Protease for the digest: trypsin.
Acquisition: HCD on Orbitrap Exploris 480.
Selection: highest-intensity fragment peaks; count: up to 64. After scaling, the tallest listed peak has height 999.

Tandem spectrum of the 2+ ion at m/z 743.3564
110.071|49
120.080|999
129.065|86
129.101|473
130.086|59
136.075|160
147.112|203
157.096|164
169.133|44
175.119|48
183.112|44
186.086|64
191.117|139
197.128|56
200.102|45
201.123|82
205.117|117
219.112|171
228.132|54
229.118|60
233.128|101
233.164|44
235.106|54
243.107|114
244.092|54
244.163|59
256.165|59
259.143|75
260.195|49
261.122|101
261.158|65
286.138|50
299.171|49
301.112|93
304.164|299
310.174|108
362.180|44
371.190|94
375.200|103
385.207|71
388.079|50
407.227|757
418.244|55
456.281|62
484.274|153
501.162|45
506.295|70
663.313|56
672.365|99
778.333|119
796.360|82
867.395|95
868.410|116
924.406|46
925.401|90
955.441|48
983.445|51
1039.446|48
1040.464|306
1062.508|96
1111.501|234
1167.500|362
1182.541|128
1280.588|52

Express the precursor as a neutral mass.
1484.698 Da, found by subtracting 1.00728 from the m/z and multiplying the difference by 2.

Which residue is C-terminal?
The residue is lysine (K).

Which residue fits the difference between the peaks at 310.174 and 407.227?
The spacing comes out at 97.053. That corresponds to proline (P), residue mass 97.053.

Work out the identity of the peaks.
imm F 120.080 | int. AG 129.065 | a2 129.101 | y1-NH3 130.086 | imm Y 136.075 | y1 147.112 | b2 157.096 | int. VP-CO 169.133 | int. TV-H2O 183.112 | int. FA-CO 191.117 | int. VP 197.128 | int. AAG 200.102 | int. TV 201.123 | int. FA 219.112 | int. PY-CO 233.128 | int. AGD 244.092 | int. PY 261.122 | b3 304.164 | y2 310.174 | b4 375.200 | y3 407.227 | y4 506.295 | y7 868.410 | y8 983.445 | y9 1040.464 | y10 1111.501 | y11 1182.541

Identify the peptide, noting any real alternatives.
1) GVFAAGDC[Carbamidomethyl]TTVPYK	confident

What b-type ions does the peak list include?
b2, b3 and b4.

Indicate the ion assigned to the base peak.
The peak at m/z 120.080 is assigned to imm F, which represents the immonium ion of phenylalanine.

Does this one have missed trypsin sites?
The peptide contains none.